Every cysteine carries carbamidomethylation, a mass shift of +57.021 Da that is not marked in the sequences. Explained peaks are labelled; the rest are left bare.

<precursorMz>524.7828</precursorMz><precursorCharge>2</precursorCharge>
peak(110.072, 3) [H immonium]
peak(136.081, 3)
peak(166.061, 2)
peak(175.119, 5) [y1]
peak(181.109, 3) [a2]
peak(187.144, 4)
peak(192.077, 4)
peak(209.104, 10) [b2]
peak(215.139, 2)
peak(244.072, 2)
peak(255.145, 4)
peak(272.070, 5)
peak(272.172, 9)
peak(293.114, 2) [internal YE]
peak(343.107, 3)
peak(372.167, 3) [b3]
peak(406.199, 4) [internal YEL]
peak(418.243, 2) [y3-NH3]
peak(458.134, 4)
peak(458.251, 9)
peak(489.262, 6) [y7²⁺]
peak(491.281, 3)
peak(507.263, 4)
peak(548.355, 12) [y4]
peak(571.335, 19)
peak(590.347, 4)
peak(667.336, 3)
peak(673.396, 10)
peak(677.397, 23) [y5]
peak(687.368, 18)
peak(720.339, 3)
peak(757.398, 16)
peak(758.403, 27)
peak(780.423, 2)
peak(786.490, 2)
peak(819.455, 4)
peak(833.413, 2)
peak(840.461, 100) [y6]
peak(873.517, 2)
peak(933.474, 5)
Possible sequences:
  AHYELFIR (confidence 99%)
Mods: none
Molecular formula: C50H73N13O12
Theoretical neutral mass: 1047.5502 Da
Intensity explained: 50%
Bonds covered: 5 of 7
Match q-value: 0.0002
Protein match: sulfate adenylyltransferase (PPAR00522_LOCUS951, A0A7S0UMV0)

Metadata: The origin of the sample is Polytomella sp. SAG 198.80. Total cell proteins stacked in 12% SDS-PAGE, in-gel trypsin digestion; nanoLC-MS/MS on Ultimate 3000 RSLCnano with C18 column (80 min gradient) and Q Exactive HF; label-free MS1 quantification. The sample: strain: SAG 198.80; material: cells; medium: HBP medium with butyrate (1 gC/L); time: exponential growth phase. Proteins were subjected to digestion with trypsin. The experiment used Q Exactive HF as its mass spectrometer.